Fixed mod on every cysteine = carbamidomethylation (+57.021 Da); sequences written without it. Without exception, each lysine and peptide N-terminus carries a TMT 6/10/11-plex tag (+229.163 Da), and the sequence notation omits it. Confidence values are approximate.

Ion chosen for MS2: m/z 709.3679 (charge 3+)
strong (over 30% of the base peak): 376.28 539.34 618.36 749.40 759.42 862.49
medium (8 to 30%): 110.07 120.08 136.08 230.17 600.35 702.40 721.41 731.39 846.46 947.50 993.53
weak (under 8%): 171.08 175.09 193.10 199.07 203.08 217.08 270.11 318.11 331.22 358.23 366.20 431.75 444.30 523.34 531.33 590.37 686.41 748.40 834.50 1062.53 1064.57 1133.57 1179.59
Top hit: TLSSMIMADTSGYYK
Match probability: 99%
Modified residues: only the fixed ones; Formula: C88[13C]8H154N18[15N]2O29S2; Mass error: -1.1 ppm; Intensity explained: 92%; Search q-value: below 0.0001; Protein: Annexin A8 (Anxa8, O35640); Position in protein: 302-316; Taxon: Mus musculus
Interpreted peaks: 376.28 y(1), 539.34 y(2), 702.40 y(3), 759.42 y(4), 846.46 y(5), 947.50 y(6), 1062.53 y(7), 1133.57 y(8), 331.22 b(1), 444.30 b(2), 531.33 b(3), 618.36 b(4), 749.40 b(5), 862.49 b(6), 993.53 b(7), 1064.57 b(8), 1179.59 b(9), 600.35 b(4)-H2O, 731.39 b(5)-H2O, 590.37 a(4), 721.41 a(5), 834.50 a(6), 175.09 int. MA-CO, 199.07 int. DT-H2O, 203.08 int. MA, 217.08 int. DT, 318.11 int. MAD, 136.08 immonium Y, 230.17 cleaved tag

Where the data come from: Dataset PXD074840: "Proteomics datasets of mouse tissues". The sample was sourced from Mus musculus. Recorded for this sample: strain: C57BL/6N; sex: male and female mixed in TMT set. Digestion of the proteins employed trypsin. The fragmentation method was HCD, and the measurements were made on Orbitrap Exploris 240.